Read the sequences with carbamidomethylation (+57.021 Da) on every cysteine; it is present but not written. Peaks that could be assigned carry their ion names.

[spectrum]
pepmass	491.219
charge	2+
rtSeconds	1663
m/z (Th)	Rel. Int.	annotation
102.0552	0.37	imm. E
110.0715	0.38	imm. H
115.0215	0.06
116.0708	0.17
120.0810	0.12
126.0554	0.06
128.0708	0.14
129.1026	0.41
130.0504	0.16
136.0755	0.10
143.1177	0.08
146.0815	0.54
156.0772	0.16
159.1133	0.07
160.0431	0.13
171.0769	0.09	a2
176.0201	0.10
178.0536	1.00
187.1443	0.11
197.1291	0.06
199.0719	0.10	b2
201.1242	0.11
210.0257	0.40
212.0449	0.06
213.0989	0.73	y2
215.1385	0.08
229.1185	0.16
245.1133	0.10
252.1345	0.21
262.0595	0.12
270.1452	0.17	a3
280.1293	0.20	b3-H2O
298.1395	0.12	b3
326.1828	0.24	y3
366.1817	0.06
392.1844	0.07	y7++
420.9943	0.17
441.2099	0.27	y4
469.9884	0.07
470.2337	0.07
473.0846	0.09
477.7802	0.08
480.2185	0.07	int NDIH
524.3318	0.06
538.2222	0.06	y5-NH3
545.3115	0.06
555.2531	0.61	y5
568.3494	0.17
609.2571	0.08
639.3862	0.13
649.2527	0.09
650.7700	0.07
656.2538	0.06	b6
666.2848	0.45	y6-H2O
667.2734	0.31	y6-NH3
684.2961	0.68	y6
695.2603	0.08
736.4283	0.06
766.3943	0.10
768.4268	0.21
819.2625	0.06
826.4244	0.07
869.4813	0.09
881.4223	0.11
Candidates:
#1 [-17.0265]-QSVENDIHG	near certain, 99%
Modifications: cyclisation to pyroglutamate on the N-terminus; Calculated monoisotopic mass: 980.4199 Da; Matched intensity: 43%; Bond coverage: 6 of 8; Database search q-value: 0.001; Neutral mass: 980.423 Da

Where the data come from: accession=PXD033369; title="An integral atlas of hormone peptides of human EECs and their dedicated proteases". The material is from Homo sapiens. Conditions of this sample: genotype: wild type. The workflow contained no protease digestion step. The mass spectrometer used for acquisition was Orbitrap Exploris 480.